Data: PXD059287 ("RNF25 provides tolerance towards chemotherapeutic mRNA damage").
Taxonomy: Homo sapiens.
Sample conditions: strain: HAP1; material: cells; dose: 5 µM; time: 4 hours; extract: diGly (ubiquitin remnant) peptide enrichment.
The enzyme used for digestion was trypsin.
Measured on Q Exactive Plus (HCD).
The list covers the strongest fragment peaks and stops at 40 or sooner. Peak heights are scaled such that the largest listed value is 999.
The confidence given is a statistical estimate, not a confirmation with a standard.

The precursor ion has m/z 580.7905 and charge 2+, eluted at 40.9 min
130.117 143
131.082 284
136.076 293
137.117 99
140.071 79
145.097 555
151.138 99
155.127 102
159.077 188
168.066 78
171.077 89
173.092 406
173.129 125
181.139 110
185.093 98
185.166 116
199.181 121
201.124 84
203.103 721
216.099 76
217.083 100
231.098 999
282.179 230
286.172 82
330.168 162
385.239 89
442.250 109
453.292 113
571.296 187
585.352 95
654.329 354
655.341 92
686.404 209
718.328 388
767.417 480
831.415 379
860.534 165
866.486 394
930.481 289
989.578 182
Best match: TEVLM[Oxidation]ENFR[Label:13C(6)]
Confidence: 0.99
Mods: oxidation on M5 and a heavy SILAC label on R9
Molecular formula: C43[13C]6H79N13O17S
Calculated monoisotopic mass: 1159.5639 Da
Observed mass: 1159.566 Da
Fragment matches: 181.139 y1, 203.103 a2, 231.098 b2, 330.168 b3, 442.250 y3, 571.296 y4, 654.329 y5-CH4SO, 718.328 y5, 767.417 y6-CH4SO, 831.415 y6, 866.486 y7-CH4SO, 930.481 y7